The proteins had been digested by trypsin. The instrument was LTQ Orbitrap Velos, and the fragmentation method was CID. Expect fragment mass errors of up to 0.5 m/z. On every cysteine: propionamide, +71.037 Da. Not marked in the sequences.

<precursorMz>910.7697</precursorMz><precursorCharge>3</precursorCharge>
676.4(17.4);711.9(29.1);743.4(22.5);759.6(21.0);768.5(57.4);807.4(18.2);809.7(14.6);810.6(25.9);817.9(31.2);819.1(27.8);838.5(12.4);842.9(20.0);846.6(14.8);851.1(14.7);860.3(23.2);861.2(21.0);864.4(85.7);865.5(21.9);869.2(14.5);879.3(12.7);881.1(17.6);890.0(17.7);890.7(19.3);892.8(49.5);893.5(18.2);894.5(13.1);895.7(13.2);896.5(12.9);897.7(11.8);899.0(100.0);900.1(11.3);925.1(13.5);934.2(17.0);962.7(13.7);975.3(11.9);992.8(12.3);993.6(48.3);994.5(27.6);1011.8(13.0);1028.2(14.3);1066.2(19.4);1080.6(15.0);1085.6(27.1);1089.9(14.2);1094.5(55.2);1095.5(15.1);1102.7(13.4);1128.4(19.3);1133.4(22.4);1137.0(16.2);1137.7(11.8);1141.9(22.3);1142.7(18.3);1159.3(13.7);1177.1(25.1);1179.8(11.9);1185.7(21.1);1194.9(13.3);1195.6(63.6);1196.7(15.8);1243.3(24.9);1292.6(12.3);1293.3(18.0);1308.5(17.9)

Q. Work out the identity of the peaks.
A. 676.4 y6, 807.4 y7, 864.4 y8, 993.6 y9, 1094.5 y10, 1195.6 y11, 1137.0 y21^2, 1194.9 y22^2, 768.5 b15^2, 934.2 b18^2, 962.7 b19^2, 1028.2 b20^2, 1085.6 b21^2, 1243.3 b24^2, 1292.6 b25^2, 711.9 y13^2 or b14^2, 1080.6 y20^2 or a11, 1185.7 b23^2 or y22-H2O^2, 1308.5 y12 or b13, 865.5 y8+i, 994.5 y9+i, 1095.5 y10+i, 1196.7 y11+i

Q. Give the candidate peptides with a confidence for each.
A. ADGVDLHPGVFAENLTTEGMDLSDVK [secure]